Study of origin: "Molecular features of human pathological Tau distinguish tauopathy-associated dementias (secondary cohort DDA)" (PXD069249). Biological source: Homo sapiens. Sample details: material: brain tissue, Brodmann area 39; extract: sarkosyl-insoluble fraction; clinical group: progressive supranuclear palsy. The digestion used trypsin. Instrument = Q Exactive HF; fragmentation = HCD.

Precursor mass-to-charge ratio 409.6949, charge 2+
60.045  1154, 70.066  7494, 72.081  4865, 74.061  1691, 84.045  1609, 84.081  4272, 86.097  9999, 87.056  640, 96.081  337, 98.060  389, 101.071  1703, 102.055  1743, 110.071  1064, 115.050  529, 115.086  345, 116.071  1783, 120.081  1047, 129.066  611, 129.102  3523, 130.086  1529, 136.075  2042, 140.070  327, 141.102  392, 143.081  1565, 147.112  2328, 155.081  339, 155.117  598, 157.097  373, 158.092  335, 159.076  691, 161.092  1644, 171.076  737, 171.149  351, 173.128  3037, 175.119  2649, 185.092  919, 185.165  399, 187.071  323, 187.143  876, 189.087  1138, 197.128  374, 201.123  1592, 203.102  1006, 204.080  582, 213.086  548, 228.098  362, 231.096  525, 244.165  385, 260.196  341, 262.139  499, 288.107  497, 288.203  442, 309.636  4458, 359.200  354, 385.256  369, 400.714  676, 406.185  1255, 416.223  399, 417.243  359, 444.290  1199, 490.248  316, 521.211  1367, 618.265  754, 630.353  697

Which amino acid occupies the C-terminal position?
R, arginine.

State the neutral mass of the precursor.
In daltons, 817.375, from (m/z − 1.00728) × 2.

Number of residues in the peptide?
Its length is 7 residues.

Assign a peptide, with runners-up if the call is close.
LSPDQCR - fairly confident

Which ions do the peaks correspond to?
immonium S = 60.045; immonium P = 70.066; immonium Q-NH3 = 84.045; immonium L/I = 86.097; immonium Q = 101.071; y1-NH3+ = 158.092; a2+ = 173.128; y1+ = 175.119; b2+ = 201.123; y5++ = 309.636; y3+ = 406.185; y4+ = 521.211; y5+ = 618.265

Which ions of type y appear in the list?
y1, y3, y4 and y5.

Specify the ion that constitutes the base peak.
m/z 86.097 represents immonium L/I, namely the immonium ion of leucine or isoleucine.

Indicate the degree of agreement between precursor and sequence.
Error in ppm: 0.0 (calculated m/z 409.6949).